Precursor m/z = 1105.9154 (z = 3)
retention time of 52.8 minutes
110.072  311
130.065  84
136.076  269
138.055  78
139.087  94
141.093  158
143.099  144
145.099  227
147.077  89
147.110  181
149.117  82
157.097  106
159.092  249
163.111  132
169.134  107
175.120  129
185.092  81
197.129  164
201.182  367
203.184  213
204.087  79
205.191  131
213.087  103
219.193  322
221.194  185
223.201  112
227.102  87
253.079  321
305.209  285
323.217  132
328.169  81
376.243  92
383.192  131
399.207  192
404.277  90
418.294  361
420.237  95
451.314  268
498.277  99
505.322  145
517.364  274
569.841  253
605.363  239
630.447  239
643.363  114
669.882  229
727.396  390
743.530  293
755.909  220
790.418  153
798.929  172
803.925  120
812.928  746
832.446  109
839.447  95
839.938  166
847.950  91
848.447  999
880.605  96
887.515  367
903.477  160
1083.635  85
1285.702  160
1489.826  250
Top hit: (itraq8)-LVILHEEAEDGNAMPDLEK(itraq8)PVMAVS - secure
Precursor mass error: -3.3 ppm
Cleavages seen: 14 of 24
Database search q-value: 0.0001
Protein: Vinculin (C7M84_023675, A0A423U369)
Measured neutral mass: 3314.724 Da
Cleavage: one end was not made by the enzyme
Order taken from the database: P15-S25
Fragment assignments:
H immonium: 110.072
PV-CO internal: 169.134
PD-CO internal: 185.092
PV internal: 197.129
PD internal: 213.087
PVM internal: 328.169
PVMA internal: 399.207
b1: 418.294
PVMAV internal: 498.277
b6^2: 505.322
b2: 517.364
b7^2: 569.841
b8^2: 605.363
b3: 630.447
b9^2: 669.882
b10^2: 727.396
b4: 743.530
b11^2: 755.909
b12-H2O^2: 803.925
b12^2: 812.928
b13-H2O^2: 839.447
b13-NH3^2: 839.938
b13^2: 848.447
b5: 880.605
PDLEK(itraq8) internal: 887.515
y14^2: 903.477
y11: 1489.826

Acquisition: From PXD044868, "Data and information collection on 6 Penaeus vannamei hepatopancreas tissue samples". The analysed material came from Penaeus vannamei. The sample: material: hepatopancreas; treatment: white spot syndrome virus infection; time: 12 h post infection. enzyme=trypsin. MS used: Q Exactive HF.